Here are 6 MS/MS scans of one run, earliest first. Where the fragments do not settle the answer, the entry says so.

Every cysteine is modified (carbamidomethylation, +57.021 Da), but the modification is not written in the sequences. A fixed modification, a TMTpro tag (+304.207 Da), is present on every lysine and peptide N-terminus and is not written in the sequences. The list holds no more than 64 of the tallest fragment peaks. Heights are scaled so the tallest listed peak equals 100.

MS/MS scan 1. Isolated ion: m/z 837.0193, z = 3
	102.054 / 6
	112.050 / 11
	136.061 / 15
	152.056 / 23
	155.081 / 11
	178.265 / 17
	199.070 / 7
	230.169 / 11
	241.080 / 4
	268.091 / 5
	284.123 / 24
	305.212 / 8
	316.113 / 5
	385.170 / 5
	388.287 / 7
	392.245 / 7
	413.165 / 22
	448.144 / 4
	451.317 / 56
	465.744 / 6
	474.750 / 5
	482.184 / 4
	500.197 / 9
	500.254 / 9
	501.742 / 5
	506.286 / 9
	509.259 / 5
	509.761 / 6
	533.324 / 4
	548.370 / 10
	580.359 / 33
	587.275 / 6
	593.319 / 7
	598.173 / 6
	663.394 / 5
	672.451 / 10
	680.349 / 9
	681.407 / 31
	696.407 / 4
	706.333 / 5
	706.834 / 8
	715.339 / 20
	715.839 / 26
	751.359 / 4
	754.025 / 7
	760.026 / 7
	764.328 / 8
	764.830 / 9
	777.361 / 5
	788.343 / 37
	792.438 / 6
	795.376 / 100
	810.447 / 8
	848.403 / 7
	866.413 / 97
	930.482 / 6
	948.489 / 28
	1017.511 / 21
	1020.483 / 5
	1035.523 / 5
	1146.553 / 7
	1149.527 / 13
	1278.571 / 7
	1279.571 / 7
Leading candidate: SNSSDAPGEESS[+79.9663]S[+79.9663]ETEK 0.40 or SNSSDAPGEES[+79.9663]SS[+79.9663]ETEK 0.30 or SNSSDAPGEES[+79.9663]S[+79.9663]SETEK 0.30
Positional isomers that this scan does not fully resolve.
Fragment ions (best match):
	102.054 / 6 [E immonium]
	112.050 / 11 [?]
	136.061 / 15 [?]
	152.056 / 23 [?]
	155.081 / 11 [internal PG]
	178.265 / 17 [?]
	199.070 / 7 [?]
	230.169 / 11 [?]
	241.080 / 4 [?]
	268.091 / 5 [?]
	284.123 / 24 [internal DAP]
	305.212 / 8 [intact tag]
	316.113 / 5 [internal GEE]
	385.170 / 5 [?]
	388.287 / 7 [?]
	392.245 / 7 [b1]
	413.165 / 22 [internal PGEE]
	448.144 / 4 [?]
	451.317 / 56 [y1]
	465.744 / 6 [?]
	474.750 / 5 [?]
	482.184 / 4 [?]
	500.197 / 9 [internal PGEES]
	500.254 / 9 [?]
	501.742 / 5 [?]
	506.286 / 9 [b2]
	509.259 / 5 [?]
	509.761 / 6 [?]
	533.324 / 4 [?]
	548.370 / 10 [?]
	580.359 / 33 [y2]
	587.275 / 6 [?]
	593.319 / 7 [b3]
	598.173 / 6 [?]
	663.394 / 5 [y3-H2O]
	672.451 / 10 [?]
	680.349 / 9 [b4]
	681.407 / 31 [y3]
	696.407 / 4 [?]
	706.333 / 5 [?]
	706.834 / 8 [?]
	715.339 / 20 [?]
	715.839 / 26 [?]
	751.359 / 4 [?]
	754.025 / 7 [?]
	760.026 / 7 [?]
	764.328 / 8 [?]
	764.830 / 9 [?]
	777.361 / 5 [b5-H2O]
	788.343 / 37 [?]
	792.438 / 6 [y4-H2O]
	795.376 / 100 [b5]
	810.447 / 8 [y4]
	848.403 / 7 [b6-H2O]
	866.413 / 97 [b6]
	930.482 / 6 [?]
	948.489 / 28 [?]
	1017.511 / 21 [?]
	1020.483 / 5 [b8]
	1035.523 / 5 [?]
	1146.553 / 7 [?]
	1149.527 / 13 [b9]
	1278.571 / 7 [b10]
	1279.571 / 7 [b10 13C]

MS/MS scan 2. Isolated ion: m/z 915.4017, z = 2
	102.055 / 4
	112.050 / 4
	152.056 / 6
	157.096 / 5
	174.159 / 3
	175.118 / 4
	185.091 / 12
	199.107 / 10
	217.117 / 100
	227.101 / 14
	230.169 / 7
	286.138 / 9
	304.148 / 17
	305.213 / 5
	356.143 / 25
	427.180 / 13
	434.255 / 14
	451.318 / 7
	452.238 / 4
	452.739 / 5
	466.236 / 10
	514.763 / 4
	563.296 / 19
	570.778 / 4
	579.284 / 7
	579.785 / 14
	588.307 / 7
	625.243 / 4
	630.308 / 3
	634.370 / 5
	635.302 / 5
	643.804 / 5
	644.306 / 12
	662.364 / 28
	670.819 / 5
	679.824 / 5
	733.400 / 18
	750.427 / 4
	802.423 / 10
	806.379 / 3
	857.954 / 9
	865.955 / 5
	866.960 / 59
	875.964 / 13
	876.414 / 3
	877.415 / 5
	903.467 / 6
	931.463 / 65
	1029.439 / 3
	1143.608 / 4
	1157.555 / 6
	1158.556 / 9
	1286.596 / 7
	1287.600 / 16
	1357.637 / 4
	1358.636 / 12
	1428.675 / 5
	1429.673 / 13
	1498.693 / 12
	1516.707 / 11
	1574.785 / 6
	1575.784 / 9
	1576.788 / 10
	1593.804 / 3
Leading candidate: EEVAS[+79.9663]EPEEAASPT 0.99
Molecular formula: C67[13C]7H118N15[15N]2O34P; Calculated mass: 1828.7940 Da; Share of listed intensity explained: 54%; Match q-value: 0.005
Fragment ions:
	102.055 / 4 [y1-H2O]
	112.050 / 4 [?]
	152.056 / 6 [?]
	157.096 / 5 [internal SP-CO]
	174.159 / 3 [?]
	175.118 / 4 [?]
	185.091 / 12 [internal SP]
	199.107 / 10 [y2-H2O]
	217.117 / 100 [y2]
	227.101 / 14 [internal EP]
	230.169 / 7 [?]
	286.138 / 9 [y3-H2O]
	304.148 / 17 [y3]
	305.213 / 5 [intact tag]
	356.143 / 25 [internal EPE]
	427.180 / 13 [internal PEEA]
	434.255 / 14 [b1]
	451.318 / 7 [?]
	452.238 / 4 [?]
	452.739 / 5 [?]
	466.236 / 10 [?]
	514.763 / 4 [?]
	563.296 / 19 [b2]
	570.778 / 4 [?]
	579.284 / 7 [?]
	579.785 / 14 [?]
	588.307 / 7 [?]
	625.243 / 4 [?]
	630.308 / 3 [?]
	634.370 / 5 [a3]
	635.302 / 5 [?]
	643.804 / 5 [?]
	644.306 / 12 [?]
	662.364 / 28 [b3]
	670.819 / 5 [?]
	679.824 / 5 [?]
	733.400 / 18 [b4]
	750.427 / 4 [?]
	802.423 / 10 [b5-H3PO4]
	806.379 / 3 [?]
	857.954 / 9 [?]
	865.955 / 5 [?]
	866.960 / 59 [?]
	875.964 / 13 [?]
	876.414 / 3 [?]
	877.415 / 5 [?]
	903.467 / 6 [?]
	931.463 / 65 [b6-H3PO4]
	1029.439 / 3 [b6]
	1143.608 / 4 [?]
	1157.555 / 6 [b8-H3PO4]
	1158.556 / 9 [?]
	1286.596 / 7 [b9-H3PO4]
	1287.600 / 16 [?]
	1357.637 / 4 [b10-H3PO4]
	1358.636 / 12 [?]
	1428.675 / 5 [b11-H3PO4]
	1429.673 / 13 [?]
	1498.693 / 12 [?]
	1516.707 / 11 [?]
	1574.785 / 6 [?]
	1575.784 / 9 [?]
	1576.788 / 10 [?]
	1593.804 / 3 [?]

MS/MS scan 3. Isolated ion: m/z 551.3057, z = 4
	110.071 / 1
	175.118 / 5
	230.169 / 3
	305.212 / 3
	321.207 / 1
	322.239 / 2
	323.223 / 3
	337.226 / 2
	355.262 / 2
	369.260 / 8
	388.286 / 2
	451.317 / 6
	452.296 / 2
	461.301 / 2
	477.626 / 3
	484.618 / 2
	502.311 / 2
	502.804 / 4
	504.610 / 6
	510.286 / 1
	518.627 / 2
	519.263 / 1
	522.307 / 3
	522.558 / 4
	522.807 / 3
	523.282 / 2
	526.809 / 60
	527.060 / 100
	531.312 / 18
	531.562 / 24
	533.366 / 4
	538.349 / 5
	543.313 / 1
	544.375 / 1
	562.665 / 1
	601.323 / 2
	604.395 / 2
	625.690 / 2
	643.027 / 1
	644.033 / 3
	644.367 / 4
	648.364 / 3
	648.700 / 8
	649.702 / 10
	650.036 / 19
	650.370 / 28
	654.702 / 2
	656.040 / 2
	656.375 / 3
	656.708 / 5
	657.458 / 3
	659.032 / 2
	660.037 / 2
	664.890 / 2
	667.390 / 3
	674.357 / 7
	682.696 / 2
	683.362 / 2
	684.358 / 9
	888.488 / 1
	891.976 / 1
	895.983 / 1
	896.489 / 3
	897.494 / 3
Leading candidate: none found

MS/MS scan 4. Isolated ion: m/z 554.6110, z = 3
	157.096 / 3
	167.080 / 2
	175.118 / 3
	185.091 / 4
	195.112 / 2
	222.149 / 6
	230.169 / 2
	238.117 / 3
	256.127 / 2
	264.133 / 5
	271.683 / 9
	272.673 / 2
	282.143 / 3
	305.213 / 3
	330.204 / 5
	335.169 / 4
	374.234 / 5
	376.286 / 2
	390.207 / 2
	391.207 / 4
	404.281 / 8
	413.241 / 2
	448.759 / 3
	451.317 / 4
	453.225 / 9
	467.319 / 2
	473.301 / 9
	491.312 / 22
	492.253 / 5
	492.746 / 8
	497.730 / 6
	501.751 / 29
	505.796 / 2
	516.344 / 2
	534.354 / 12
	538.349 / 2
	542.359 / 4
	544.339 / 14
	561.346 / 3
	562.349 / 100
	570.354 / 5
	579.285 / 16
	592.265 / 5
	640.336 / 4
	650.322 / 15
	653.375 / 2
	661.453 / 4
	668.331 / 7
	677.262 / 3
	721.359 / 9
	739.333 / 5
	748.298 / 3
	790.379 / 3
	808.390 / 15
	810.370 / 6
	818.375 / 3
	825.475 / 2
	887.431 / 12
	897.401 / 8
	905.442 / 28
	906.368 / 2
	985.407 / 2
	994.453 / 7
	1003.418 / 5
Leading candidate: VSAPPSAASTFS[+79.9663]R 0.80 or VSAPPSAAST[+79.9663]FSR 0.15
Positional isomers that this scan does not fully resolve.
Fragment ions (best match):
	157.096 / 3 [internal PS-CO]
	167.080 / 2 [internal PS-H2O]
	175.118 / 3 [y1]
	185.091 / 4 [internal PS]
	195.112 / 2 [internal PP]
	222.149 / 6 [?]
	230.169 / 2 [?]
	238.117 / 3 [internal SAP-H2O]
	256.127 / 2 [internal SAP]
	264.133 / 5 [internal PPS-H2O]
	271.683 / 9 [?]
	272.673 / 2 [?]
	282.143 / 3 [internal PPS]
	305.213 / 3 [intact tag]
	330.204 / 5 [?]
	335.169 / 4 [?]
	374.234 / 5 [?]
	376.286 / 2 [a1]
	390.207 / 2 [?]
	391.207 / 4 [y3-H3PO4]
	404.281 / 8 [b1]
	413.241 / 2 [?]
	448.759 / 3 [?]
	451.317 / 4 [?]
	453.225 / 9 [y9-H3PO4++]
	467.319 / 2 [?]
	473.301 / 9 [b2-H2O]
	491.312 / 22 [b2]
	492.253 / 5 [y4-H3PO4]
	492.746 / 8 [?]
	497.730 / 6 [?]
	501.751 / 29 [y10-H3PO4++]
	505.796 / 2 [?]
	516.344 / 2 [?]
	534.354 / 12 [a3]
	538.349 / 2 [?]
	542.359 / 4 [?]
	544.339 / 14 [b3-H2O]
	561.346 / 3 [?]
	562.349 / 100 [b3]
	570.354 / 5 [?]
	579.285 / 16 [y5-H3PO4]
	592.265 / 5 [?]
	640.336 / 4 [?]
	650.322 / 15 [y6-H3PO4]
	653.375 / 2 [?]
	661.453 / 4 [?]
	668.331 / 7 [?]
	677.262 / 3 [y5]
	721.359 / 9 [y7-H3PO4]
	739.333 / 5 [?]
	748.298 / 3 [y6]
	790.379 / 3 [?]
	808.390 / 15 [y8-H3PO4]
	810.370 / 6 [?]
	818.375 / 3 [?]
	825.475 / 2 [b6-H2O]
	887.431 / 12 [?]
	897.401 / 8 [?]
	905.442 / 28 [y9-H3PO4]
	906.368 / 2 [y8]
	985.407 / 2 [y9-H2O]
	994.453 / 7 [?]
	1003.418 / 5 [y9]

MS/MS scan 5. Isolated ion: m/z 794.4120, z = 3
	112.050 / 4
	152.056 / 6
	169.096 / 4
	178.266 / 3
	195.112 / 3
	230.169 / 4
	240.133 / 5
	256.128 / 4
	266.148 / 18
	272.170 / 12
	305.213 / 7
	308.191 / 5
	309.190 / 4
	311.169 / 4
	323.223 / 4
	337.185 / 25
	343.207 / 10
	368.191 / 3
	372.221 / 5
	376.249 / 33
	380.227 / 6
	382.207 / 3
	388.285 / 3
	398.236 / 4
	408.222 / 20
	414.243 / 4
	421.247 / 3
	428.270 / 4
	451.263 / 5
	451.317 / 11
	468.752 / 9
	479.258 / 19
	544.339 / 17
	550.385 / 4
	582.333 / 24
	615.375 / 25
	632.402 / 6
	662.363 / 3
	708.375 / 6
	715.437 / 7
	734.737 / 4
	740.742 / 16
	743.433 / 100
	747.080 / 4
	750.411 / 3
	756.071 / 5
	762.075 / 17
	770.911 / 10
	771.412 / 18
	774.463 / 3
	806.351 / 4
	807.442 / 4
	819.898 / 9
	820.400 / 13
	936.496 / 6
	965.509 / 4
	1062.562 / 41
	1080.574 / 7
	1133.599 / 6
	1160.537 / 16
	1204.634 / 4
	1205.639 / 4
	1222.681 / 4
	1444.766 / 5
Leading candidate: APAAQPPAAAAPSAVGS[+79.9663]PAAAPR 0.98
Molecular formula: C95[13C]7H167N28[15N]2O33P; Calculated mass: 2380.2225 Da; Share of listed intensity explained: 71%; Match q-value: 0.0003
Fragment ions:
	112.050 / 4 [?]
	152.056 / 6 [?]
	169.096 / 4 [internal PA]
	178.266 / 3 [?]
	195.112 / 3 [internal PP]
	230.169 / 4 [?]
	240.133 / 5 [internal PAA]
	256.128 / 4 [internal APS]
	266.148 / 18 [internal PPA]
	272.170 / 12 [y2]
	305.213 / 7 [intact tag]
	308.191 / 5 [?]
	309.190 / 4 [?]
	311.169 / 4 [internal PAAA]
	323.223 / 4 [?]
	337.185 / 25 [internal PPAA]
	343.207 / 10 [y3]
	368.191 / 3 [internal PAAQ]
	372.221 / 5 [?]
	376.249 / 33 [b1]
	380.227 / 6 [?]
	382.207 / 3 [internal PAAAA]
	388.285 / 3 [?]
	398.236 / 4 [?]
	408.222 / 20 [internal PPAAA]
	414.243 / 4 [y4]
	421.247 / 3 [?]
	428.270 / 4 [?]
	451.263 / 5 [?]
	451.317 / 11 [?]
	468.752 / 9 [?]
	479.258 / 19 [internal PPAAAA]
	544.339 / 17 [b3]
	550.385 / 4 [?]
	582.333 / 24 [y6]
	615.375 / 25 [b4]
	632.402 / 6 [?]
	662.363 / 3 [?]
	708.375 / 6 [y8-H3PO4]
	715.437 / 7 [a5]
	734.737 / 4 [?]
	740.742 / 16 [?]
	743.433 / 100 [b5]
	747.080 / 4 [?]
	750.411 / 3 [?]
	756.071 / 5 [?]
	762.075 / 17 [?]
	770.911 / 10 [y18-H3PO4++]
	771.412 / 18 [?]
	774.463 / 3 [?]
	806.351 / 4 [y8]
	807.442 / 4 [y9-H3PO4]
	819.898 / 9 [y18++]
	820.400 / 13 [y18++ 13C]
	936.496 / 6 [?]
	965.509 / 4 [y11-H3PO4]
	1062.562 / 41 [y12-H3PO4]
	1080.574 / 7 [?]
	1133.599 / 6 [y13-H3PO4]
	1160.537 / 16 [y12]
	1204.634 / 4 [y14-H3PO4]
	1205.639 / 4 [y14-H3PO4 13C]
	1222.681 / 4 [?]
	1444.766 / 5 [?]

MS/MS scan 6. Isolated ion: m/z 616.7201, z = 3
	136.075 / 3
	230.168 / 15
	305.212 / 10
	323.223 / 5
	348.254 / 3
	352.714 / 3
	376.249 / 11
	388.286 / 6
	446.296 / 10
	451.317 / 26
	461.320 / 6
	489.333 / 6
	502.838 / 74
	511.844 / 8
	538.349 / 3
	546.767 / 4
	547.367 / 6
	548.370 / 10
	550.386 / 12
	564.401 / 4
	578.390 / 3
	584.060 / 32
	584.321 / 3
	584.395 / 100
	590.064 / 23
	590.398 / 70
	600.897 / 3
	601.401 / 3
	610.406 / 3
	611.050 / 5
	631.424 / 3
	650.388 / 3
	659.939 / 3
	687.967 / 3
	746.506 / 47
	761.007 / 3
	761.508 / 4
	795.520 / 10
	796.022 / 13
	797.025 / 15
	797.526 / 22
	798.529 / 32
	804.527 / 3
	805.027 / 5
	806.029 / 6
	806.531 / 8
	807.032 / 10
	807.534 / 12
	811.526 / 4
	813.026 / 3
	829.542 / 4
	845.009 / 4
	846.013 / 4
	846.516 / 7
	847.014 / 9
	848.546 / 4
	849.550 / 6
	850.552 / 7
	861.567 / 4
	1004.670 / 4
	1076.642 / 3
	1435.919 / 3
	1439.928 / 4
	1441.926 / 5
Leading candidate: AIKT[+79.9663]PVVK 0.99
Molecular formula: C64[13C]21H150N13[15N]6O22P; Calculated mass: 1847.1467 Da; Share of listed intensity explained: 34%; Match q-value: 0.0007
Fragment ions:
	136.075 / 3 [?]
	230.168 / 15 [?]
	305.212 / 10 [intact tag]
	323.223 / 5 [?]
	348.254 / 3 [a1]
	352.714 / 3 [?]
	376.249 / 11 [b1]
	388.286 / 6 [?]
	446.296 / 10 [?]
	451.317 / 26 [y1]
	461.320 / 6 [b3++]
	489.333 / 6 [b2]
	502.838 / 74 [b4-H3PO4++]
	511.844 / 8 [?]
	538.349 / 3 [?]
	546.767 / 4 [?]
	547.367 / 6 [?]
	548.370 / 10 [?]
	550.386 / 12 [y2]
	564.401 / 4 [?]
	578.390 / 3 [?]
	584.060 / 32 [prec-H3PO4+++]
	584.321 / 3 [?]
	584.395 / 100 [?]
	590.064 / 23 [?]
	590.398 / 70 [?]
	600.897 / 3 [b6-H3PO4++]
	601.401 / 3 [b6-H3PO4++ 13C]
	610.406 / 3 [?]
	611.050 / 5 [prec-NH3+++]
	631.424 / 3 [y6-H3PO4++]
	650.388 / 3 [?]
	659.939 / 3 [?]
	687.967 / 3 [y7-H3PO4++]
	746.506 / 47 [y4]
	761.007 / 3 [?]
	761.508 / 4 [?]
	795.520 / 10 [?]
	796.022 / 13 [?]
	797.025 / 15 [?]
	797.526 / 22 [?]
	798.529 / 32 [?]
	804.527 / 3 [?]
	805.027 / 5 [?]
	806.029 / 6 [?]
	806.531 / 8 [?]
	807.032 / 10 [?]
	807.534 / 12 [?]
	811.526 / 4 [?]
	813.026 / 3 [?]
	829.542 / 4 [y5-H3PO4]
	845.009 / 4 [?]
	846.013 / 4 [?]
	846.516 / 7 [?]
	847.014 / 9 [?]
	848.546 / 4 [?]
	849.550 / 6 [?]
	850.552 / 7 [?]
	861.567 / 4 [?]
	1004.670 / 4 [b4-H3PO4]
	1076.642 / 3 [?]
	1435.919 / 3 [?]
	1439.928 / 4 [?]
	1441.926 / 5 [?]

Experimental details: Experimental condition: fraction: 1. Digestion enzyme: trypsin. MS2 fragmentation method: HCD.